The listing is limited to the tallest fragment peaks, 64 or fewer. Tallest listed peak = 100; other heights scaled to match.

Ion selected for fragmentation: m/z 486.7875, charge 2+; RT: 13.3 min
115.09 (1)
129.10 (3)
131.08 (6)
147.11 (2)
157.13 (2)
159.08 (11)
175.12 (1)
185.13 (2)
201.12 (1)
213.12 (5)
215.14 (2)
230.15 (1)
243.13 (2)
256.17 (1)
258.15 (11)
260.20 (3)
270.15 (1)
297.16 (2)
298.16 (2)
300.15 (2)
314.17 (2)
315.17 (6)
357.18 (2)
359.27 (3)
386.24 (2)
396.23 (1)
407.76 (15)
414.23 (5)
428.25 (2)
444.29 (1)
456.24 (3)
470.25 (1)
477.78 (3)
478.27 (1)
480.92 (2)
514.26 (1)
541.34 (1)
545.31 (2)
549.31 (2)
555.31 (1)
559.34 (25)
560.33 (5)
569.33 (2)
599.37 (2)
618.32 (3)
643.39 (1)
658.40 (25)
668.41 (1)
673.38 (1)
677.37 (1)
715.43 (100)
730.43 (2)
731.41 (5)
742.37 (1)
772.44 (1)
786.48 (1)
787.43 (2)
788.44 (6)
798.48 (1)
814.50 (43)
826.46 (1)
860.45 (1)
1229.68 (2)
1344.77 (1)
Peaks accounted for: y1 at 147.11, y2 at 260.20, y3 at 359.27, y5 at 559.34, y7 at 715.43, y8 at 814.50, y8 2+ at 407.76, b2 at 159.08, b3 at 258.15, b4 at 315.17, b5 at 414.23, b9 at 826.46, y1-H2O at 129.10, y5-H2O at 541.34, b4-H2O at 297.16, b5-H2O at 396.23, a2 at 131.08, a3 at 230.15, a5 at 386.24, prec-H2O 2+ at 477.78, prec-NH3 2+ at 478.27, internal VGV at 256.17, internal VAE at 300.15, internal GVAE at 357.18
Suggested sequence: SAVGVAEVLK (firm)
Monoisotopic mass: 971.5651 Da
Matched intensity: 71%
Measured neutral mass: 971.560 Da
Order not shown by the fragments: S1-A2, A6-E7

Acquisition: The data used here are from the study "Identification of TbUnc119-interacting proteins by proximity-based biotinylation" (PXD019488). Sample from Trypanosoma brucei. The study seeks binding partners of the cargo carrier protein Unc119 in Trypanosoma brucei, to test for a lipidated intraflagellar transport pathway. BioID2 biotin ligase was fused to the N- or C-terminus of TbUnc119 and expressed from a cumate-inducible system in procyclic cells. Biotinylated proteins were affinity-purified and identified by LC-MS/MS with emPAI scoring. The sample: strain: procyclic form; material: cells; genotype: N-terminal BioID2 fusion of TbUnc119 (3HA-BioID2-TbUnc119), cumate-inducible; treatment: proximity biotinylation bait: TbUnc119; extract: streptavidin affinity-purified biotinylated proteins, on-bead trypsin digest. The digest was prepared with trypsin. Instrument | TripleTOF 5600.